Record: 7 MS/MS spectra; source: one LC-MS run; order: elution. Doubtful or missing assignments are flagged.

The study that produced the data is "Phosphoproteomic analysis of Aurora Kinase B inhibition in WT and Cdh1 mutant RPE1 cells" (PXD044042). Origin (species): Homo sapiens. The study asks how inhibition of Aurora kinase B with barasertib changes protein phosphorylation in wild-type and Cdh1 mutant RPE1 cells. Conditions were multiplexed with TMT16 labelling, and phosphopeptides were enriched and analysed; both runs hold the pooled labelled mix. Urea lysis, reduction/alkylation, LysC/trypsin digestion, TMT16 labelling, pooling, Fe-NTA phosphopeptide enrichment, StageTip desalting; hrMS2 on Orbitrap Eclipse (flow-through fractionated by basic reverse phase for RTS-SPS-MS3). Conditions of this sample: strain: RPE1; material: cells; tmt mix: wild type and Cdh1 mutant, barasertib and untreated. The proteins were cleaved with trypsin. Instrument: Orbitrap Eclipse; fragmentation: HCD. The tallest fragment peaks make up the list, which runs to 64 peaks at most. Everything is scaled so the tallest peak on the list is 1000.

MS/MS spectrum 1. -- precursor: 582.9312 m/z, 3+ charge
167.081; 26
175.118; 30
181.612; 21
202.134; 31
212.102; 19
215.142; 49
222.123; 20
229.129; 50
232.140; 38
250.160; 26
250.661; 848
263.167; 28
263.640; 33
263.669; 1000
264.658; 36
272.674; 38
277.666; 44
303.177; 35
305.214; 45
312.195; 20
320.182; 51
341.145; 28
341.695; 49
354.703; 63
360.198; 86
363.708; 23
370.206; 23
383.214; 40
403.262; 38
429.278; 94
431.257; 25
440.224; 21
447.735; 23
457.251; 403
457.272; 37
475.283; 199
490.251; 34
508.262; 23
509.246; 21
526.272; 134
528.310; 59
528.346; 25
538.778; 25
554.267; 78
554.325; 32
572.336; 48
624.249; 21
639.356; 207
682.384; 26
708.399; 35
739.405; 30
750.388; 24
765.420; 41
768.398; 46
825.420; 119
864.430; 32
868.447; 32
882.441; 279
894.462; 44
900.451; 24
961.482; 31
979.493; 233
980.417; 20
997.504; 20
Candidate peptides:
  [TMTpro]-TS[Phospho]PPGGELS[Phospho]PGAGR, probability 75%
  [TMTpro]-T[Phospho]SPPGGELS[Phospho]PGAGR, probability 20%
Peak identities (top candidate):
m/z 175.118: y1
m/z 232.140: y2
m/z 303.177: y3
m/z 360.198: y4
m/z 457.251: y5
m/z 229.129: y5^2
m/z 624.249: y6
m/z 980.417: y10
m/z 440.224: y5-NH3
m/z 526.272: y6-H3PO4
m/z 263.640: y6-H3PO4^2
m/z 639.356: y7-H3PO4
m/z 320.182: y7-H3PO4^2
m/z 768.398: y8-H3PO4
m/z 825.420: y9-H3PO4
m/z 882.441: y10-H3PO4
m/z 979.493: y11-H3PO4
m/z 490.251: y11-H3PO4^2
m/z 538.778: y12-H3PO4^2
m/z 475.283: b2-H3PO4
m/z 572.336: b3-H3PO4
m/z 212.102: PGG internal
m/z 341.145: PGGE internal
m/z 305.214: cleaved tag

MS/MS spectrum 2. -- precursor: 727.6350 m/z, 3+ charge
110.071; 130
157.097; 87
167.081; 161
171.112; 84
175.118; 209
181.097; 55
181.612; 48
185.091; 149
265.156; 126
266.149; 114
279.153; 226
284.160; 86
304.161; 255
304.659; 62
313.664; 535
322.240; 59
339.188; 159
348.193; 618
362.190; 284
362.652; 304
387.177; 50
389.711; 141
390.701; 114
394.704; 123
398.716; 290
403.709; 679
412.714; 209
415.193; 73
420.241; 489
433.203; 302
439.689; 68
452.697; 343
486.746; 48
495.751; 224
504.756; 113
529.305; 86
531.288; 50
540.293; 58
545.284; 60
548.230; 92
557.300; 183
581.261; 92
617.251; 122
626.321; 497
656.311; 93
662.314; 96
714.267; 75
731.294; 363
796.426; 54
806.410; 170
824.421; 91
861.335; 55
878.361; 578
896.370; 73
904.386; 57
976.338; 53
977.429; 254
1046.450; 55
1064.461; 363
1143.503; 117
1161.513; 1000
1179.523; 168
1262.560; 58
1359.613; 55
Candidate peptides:
  [TMTpro]-DHS[Phospho]PTPSVFNS[Phospho]DEER, probability 99%
Peak identities:
m/z 175.118: y1
m/z 304.161: y2
m/z 433.203: y3
m/z 548.230: y4
m/z 976.338: y7
m/z 420.241: b1
m/z 557.300: b2
m/z 279.153: b2^2
m/z 362.652: b3^2
m/z 415.193: y3-H2O
m/z 617.251: y5-H3PO4
m/z 731.294: y6-H3PO4
m/z 878.361: y7-H3PO4
m/z 439.689: y7-H3PO4^2
m/z 977.429: y8-H3PO4
m/z 1064.461: y9-H3PO4
m/z 1161.513: y10-H3PO4
m/z 581.261: y10-H3PO4^2
m/z 1262.560: y11-H3PO4
m/z 1359.613: y12-H3PO4
m/z 626.321: b3-H3PO4
m/z 313.664: b3-H3PO4^2
m/z 362.190: b4-H3PO4^2
m/z 824.421: b5-H3PO4
m/z 904.386: b5-H2O
m/z 412.714: b5-H3PO4^2
m/z 452.697: b5-H2O^2
m/z 504.756: b7-H3PO4^2
m/z 529.305: a2
m/z 157.097: PS-CO internal
m/z 167.081: PS-H2O internal
m/z 185.091: PS internal
m/z 266.149: PSV-H2O internal
m/z 284.160: PSV internal
m/z 110.071: imm. H

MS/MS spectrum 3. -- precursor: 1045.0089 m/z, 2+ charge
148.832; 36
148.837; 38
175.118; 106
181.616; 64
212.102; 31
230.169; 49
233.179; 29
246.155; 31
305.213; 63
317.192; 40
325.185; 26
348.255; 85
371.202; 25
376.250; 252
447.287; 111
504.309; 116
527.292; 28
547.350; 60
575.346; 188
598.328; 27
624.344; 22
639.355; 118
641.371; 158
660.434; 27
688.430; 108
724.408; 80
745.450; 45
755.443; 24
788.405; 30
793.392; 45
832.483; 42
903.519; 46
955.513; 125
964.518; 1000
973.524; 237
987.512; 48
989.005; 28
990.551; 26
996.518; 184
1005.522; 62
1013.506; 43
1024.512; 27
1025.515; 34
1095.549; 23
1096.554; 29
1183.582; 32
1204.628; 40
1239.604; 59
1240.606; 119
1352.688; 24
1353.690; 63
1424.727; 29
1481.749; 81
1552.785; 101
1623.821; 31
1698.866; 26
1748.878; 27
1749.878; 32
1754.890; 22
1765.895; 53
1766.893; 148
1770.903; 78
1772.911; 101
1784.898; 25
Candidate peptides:
  [TMTpro]-AAGALGSASS[Phospho]GSM[Oxidation]PNLAAR, probability 55%
  [TMTpro]-AAGALGSASSGS[Phospho]M[Oxidation]PNLAAR, probability 40%
Peak identities (top candidate):
m/z 175.118: y1
m/z 246.155: y2
m/z 317.192: y3
m/z 641.371: y6
m/z 788.405: y7
m/z 376.250: b1
m/z 447.287: b2
m/z 504.309: b3
m/z 575.346: b4
m/z 688.430: b5
m/z 745.450: b6
m/z 832.483: b7
m/z 903.519: b8
m/z 990.551: b9
m/z 527.292: y5-NH3
m/z 624.344: y6-NH3
m/z 724.408: y7-CH4SO
m/z 348.255: a1
m/z 547.350: a4
m/z 660.434: a5
m/z 325.185: PNL internal
m/z 305.213: cleaved tag

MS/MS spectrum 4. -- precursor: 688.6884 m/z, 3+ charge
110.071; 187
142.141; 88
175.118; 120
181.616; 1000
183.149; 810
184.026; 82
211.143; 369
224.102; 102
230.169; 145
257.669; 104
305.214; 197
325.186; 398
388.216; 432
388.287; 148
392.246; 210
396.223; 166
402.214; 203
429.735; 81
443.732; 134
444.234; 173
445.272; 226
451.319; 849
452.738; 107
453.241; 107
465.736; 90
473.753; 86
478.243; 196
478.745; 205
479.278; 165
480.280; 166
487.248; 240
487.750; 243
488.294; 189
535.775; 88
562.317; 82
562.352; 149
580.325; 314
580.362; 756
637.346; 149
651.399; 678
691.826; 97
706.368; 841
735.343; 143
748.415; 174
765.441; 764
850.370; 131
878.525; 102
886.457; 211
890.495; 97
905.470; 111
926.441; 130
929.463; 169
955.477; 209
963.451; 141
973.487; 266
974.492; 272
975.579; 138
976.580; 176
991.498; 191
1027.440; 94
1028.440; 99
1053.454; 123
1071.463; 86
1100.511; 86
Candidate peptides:
  [TMTpro]-SSTGS[Phospho]PTSPLNAEK[TMTpro], probability 99%
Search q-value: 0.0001
Peak identities:
m/z 451.319: y1
m/z 580.362: y2
m/z 651.399: y3
m/z 765.441: y4
m/z 878.525: y5
m/z 975.579: y6
m/z 488.294: y6^2
m/z 392.246: b1
m/z 479.278: b2
m/z 580.325: b3
m/z 637.346: b4
m/z 562.352: y2-H2O
m/z 748.415: y4-NH3
m/z 562.317: b3-H2O
m/z 706.368: b5-H3PO4
m/z 991.498: b8-H3PO4
m/z 1071.463: b8-H2O
m/z 325.186: PLN internal
m/z 396.223: PLNA internal
m/z 305.214: cleaved tag

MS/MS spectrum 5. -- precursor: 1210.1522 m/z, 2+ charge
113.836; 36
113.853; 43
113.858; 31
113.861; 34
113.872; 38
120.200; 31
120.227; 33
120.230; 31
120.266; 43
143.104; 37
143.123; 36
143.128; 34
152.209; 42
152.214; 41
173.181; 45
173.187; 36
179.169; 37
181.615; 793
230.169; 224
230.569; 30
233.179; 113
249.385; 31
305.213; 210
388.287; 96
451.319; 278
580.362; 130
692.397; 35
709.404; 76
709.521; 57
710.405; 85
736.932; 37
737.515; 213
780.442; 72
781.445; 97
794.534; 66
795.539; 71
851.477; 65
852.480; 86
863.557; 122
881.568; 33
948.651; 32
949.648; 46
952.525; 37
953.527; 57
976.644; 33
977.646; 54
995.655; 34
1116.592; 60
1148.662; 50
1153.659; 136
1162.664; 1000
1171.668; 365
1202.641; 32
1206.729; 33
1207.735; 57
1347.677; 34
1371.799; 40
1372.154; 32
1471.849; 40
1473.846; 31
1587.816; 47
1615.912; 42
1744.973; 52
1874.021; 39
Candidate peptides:
  [TMTpro]-K[TMTpro]GSIT[Phospho]EYTAAEEK[TMTpro], probability 60%
  [TMTpro]-K[TMTpro]GS[Phospho]ITEYTAAEEK[TMTpro], probability 20%
  [TMTpro]-K[TMTpro]GSITEY[Phospho]TAAEEK[TMTpro], probability 15%
Peak identities (top candidate):
m/z 451.319: y1
m/z 580.362: y2
m/z 709.404: y3
m/z 780.442: y4
m/z 851.477: y5
m/z 952.525: y6
m/z 737.515: b1
m/z 794.534: b2
m/z 881.568: b3
m/z 863.557: b3-H2O
m/z 976.644: b4-H2O
m/z 1206.729: b6-H3PO4
m/z 709.521: a1
m/z 305.213: cleaved tag

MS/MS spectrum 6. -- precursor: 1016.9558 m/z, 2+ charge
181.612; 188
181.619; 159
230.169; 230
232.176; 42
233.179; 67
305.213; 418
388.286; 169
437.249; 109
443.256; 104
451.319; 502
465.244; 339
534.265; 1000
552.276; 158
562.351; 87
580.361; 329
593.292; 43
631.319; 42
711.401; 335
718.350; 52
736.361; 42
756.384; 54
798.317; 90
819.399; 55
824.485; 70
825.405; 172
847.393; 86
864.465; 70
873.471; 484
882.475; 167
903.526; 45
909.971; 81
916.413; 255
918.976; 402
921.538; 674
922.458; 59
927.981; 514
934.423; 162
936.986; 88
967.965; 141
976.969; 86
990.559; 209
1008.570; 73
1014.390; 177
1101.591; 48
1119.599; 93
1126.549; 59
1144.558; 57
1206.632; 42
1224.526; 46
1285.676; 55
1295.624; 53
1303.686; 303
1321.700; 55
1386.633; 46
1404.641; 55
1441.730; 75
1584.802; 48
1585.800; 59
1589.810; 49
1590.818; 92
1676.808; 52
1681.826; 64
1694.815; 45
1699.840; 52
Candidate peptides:
  [TMTpro]-C[Carbamidomethyl]S[Phospho]PSES[Phospho]PLMEK[TMTpro], probability 99%
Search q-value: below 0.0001
Peak identities:
m/z 451.319: y1
m/z 580.361: y2
m/z 711.401: y3
m/z 824.485: y4
m/z 921.538: y5
m/z 465.244: b1
m/z 562.351: y2-H2O
m/z 903.526: y5-H2O
m/z 990.559: y6-H3PO4
m/z 1119.599: y7-H3PO4
m/z 1206.632: y8-H3PO4
m/z 1303.686: y9-H3PO4
m/z 534.265: b2-H3PO4
m/z 631.319: b3-H3PO4
m/z 718.350: b4-H3PO4
m/z 798.317: b4-H2O
m/z 847.393: b5-H3PO4
m/z 1014.390: b6-H3PO4
m/z 1224.526: b8-H3PO4
m/z 437.249: a1
m/z 967.965: precursor-H3PO4^2
m/z 305.213: cleaved tag

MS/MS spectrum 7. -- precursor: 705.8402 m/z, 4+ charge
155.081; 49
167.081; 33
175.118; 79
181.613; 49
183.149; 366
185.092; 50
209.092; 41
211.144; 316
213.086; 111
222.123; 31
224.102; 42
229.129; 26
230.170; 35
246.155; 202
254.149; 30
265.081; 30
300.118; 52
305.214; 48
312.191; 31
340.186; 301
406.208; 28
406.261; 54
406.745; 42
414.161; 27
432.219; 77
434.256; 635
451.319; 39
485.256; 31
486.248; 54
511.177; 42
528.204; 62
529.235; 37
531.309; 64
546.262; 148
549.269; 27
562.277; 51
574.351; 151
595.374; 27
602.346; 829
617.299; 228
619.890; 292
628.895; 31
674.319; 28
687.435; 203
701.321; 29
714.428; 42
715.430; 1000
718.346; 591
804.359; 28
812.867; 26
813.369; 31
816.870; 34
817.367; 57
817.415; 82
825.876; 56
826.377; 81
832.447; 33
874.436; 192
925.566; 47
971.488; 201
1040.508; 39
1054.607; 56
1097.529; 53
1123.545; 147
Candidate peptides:
  [TMTpro]-EPALPLEPDSGGNTS[Phospho]PGVTANGEAR, probability 80%
  [TMTpro]-EPALPLEPDS[Phospho]GGNTSPGVTANGEAR, probability 10%
  [TMTpro]-EPALPLEPDSGGNT[Phospho]SPGVTANGEAR, probability 5%
Peak identities (top candidate):
m/z 175.118: y1
m/z 246.155: y2
m/z 432.219: y4
m/z 546.262: y5
m/z 617.299: y6
m/z 718.346: y7
m/z 817.415: y8
m/z 874.436: y9
m/z 971.488: y10
m/z 486.248: y10^2
m/z 434.256: b1
m/z 531.309: b2
m/z 602.346: b3
m/z 715.430: b4
m/z 925.566: b6
m/z 1054.607: b7
m/z 229.129: y2-NH3
m/z 529.235: y5-NH3
m/z 701.321: y7-NH3
m/z 1040.508: y11-H3PO4
m/z 406.261: a1
m/z 574.351: a3
m/z 687.435: a4
m/z 155.081: PG internal
m/z 183.149: LP-CO internal
m/z 185.092: PD-CO internal
m/z 211.144: LP internal
m/z 213.086: PD internal
m/z 254.149: PGV internal
m/z 300.118: PDS internal
m/z 340.186: PLE internal
m/z 414.161: PDSGG internal
m/z 528.204: PDSGGN internal
m/z 305.214: cleaved tag